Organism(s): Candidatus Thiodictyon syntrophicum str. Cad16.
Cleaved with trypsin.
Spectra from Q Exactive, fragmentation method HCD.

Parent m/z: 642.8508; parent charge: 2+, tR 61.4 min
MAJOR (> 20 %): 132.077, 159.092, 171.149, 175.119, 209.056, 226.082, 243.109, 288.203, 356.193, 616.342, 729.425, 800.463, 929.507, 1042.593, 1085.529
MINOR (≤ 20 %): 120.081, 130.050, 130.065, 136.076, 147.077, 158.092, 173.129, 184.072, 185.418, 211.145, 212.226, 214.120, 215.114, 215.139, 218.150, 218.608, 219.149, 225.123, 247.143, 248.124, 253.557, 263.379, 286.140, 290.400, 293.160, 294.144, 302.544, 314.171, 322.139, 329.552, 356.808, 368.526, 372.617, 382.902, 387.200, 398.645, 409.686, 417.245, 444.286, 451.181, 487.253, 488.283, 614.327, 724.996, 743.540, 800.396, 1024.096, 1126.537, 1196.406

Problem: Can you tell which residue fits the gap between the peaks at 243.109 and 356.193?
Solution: The observed gap, 113.084, agrees with the residue mass of leucine or isoleucine (L/I), 113.084.

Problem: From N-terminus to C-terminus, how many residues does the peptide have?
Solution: 11 residues.

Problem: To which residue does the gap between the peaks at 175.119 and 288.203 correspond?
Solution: The residue mass of leucine or isoleucine (L/I) is 113.084, which matches the gap of 113.084.

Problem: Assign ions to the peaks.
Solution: {"y1": 175.119, "y2": 288.203, "y3": 417.245, "y4": 488.283, "y5": 616.342, "y6": 729.425, "y7": 800.463, "y8": 929.507, "y9": 1042.593, "b2": 243.109, "b3": 356.193, "y1-17": 158.092, "b2-17": 226.082, "a2": 215.114, "internal LEA": 314.171}

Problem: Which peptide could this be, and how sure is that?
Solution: NQLEALQAELR
Confidence: near certain
Other candidates: none close

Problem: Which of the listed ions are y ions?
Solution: y1, y2, y3, y4, y5, y6, y7, y8 and y9.

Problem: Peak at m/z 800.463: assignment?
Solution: The peak at m/z 800.463 is assigned to y7, which represents the last 7 residues (ALQAELR), charge 1+.

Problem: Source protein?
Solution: phosphoenolpyruvate--protein phosphotransferase (THSYN_16765, A0A2K8UBK4), residues 332 to 342.

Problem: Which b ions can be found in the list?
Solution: b2 and b3.